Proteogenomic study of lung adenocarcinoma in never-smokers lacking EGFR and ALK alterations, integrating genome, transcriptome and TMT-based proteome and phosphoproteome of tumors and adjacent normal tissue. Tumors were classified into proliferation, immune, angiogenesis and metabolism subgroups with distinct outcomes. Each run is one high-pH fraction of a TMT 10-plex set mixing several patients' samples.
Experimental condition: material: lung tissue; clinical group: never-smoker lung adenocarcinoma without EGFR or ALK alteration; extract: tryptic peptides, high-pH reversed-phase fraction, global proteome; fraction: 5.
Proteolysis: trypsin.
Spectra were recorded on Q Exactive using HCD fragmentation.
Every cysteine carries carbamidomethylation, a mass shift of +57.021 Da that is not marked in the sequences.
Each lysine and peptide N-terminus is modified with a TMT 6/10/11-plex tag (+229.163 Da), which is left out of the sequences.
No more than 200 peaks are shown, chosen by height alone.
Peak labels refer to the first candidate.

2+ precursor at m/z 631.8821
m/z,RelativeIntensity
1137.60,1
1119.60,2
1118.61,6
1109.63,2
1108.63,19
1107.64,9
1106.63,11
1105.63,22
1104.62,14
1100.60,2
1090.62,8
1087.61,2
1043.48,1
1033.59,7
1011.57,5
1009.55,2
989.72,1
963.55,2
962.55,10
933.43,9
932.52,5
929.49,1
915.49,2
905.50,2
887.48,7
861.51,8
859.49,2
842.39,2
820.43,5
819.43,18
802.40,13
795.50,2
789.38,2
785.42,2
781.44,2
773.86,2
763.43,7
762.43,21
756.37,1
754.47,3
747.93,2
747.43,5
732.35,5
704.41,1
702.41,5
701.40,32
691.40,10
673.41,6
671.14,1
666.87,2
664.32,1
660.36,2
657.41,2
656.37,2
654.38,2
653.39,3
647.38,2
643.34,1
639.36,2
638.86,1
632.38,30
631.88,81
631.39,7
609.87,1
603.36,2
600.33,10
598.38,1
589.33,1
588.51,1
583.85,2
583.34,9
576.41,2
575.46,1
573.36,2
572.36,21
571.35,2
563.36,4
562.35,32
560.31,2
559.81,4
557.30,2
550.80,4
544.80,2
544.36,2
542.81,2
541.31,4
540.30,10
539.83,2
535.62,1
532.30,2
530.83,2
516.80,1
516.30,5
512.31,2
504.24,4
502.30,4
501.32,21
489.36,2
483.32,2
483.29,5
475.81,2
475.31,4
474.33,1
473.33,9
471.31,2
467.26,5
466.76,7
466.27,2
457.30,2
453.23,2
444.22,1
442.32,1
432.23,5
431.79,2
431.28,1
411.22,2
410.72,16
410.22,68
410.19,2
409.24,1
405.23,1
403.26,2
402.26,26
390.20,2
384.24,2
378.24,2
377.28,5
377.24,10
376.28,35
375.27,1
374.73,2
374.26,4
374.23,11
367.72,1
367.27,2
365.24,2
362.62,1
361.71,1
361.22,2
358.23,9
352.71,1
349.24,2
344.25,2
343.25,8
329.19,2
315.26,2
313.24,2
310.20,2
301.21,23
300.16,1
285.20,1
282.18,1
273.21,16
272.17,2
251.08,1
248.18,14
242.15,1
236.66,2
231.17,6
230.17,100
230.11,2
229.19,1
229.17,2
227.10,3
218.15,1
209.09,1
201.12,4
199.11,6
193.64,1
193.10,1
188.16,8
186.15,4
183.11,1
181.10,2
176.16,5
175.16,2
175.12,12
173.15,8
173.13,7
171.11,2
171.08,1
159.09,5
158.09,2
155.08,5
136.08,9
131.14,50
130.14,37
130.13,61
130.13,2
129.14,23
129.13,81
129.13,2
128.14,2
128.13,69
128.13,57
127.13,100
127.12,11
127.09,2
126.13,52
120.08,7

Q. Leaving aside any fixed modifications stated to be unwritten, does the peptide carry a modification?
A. Negative.

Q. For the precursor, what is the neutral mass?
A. Mass (neutral) 1261.750 Da, computed as (m/z − 1.00728) × 2.

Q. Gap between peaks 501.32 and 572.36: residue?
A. The observed gap, 71.04, agrees with the residue mass of alanine (A), 71.04.

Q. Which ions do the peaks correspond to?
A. y1 (376.28) | y2 (562.35) | y3 (691.40) | y4 (762.43) | y5 (861.51) | y6 (962.55) | b1 (301.21) | b2 (402.26) | b3 (501.32) | b4 (572.36) | b5 (701.40) | b6 (887.48) | b2-H2O (384.24) | b3-H2O (483.32) | a1 (273.21) | a2 (374.26) | a3 (473.33) | a4 (544.36) | a5 (673.41) | a6 (859.49) | precursor^2+ (631.88) | int VAE (300.16) | immonium W (159.09) | whole tag (230.17) | tag reporter (126.13) | tag reporter (127.12) | tag reporter (127.13) | tag reporter (128.13) | tag reporter (128.13) | tag reporter (128.14) | tag reporter (129.13) | tag reporter (129.13) | tag reporter (129.14) | tag reporter (130.13) | tag reporter (130.13) | tag reporter (130.14) | tag reporter (131.14) | whole tag isotope (231.17) | y1 isotope (377.28) | b2 isotope (403.26) | a3 isotope (474.33) | y2 isotope (563.36) | b4 isotope (573.36) | precursor^2+ isotope (632.38) | b5 isotope (702.41) | y4 isotope (763.43) | y6 isotope (963.55)

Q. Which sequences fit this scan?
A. ATVAEWK (prob. 0.99)

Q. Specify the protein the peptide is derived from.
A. Spectrin beta chain, non-erythrocytic 2 (SPTBN2, O15020), residues 1770 to 1776.

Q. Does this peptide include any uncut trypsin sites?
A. None present.

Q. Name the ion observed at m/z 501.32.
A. The ion b3 accounts for m/z 501.32: the first 3 residues (ATV), charge 1+.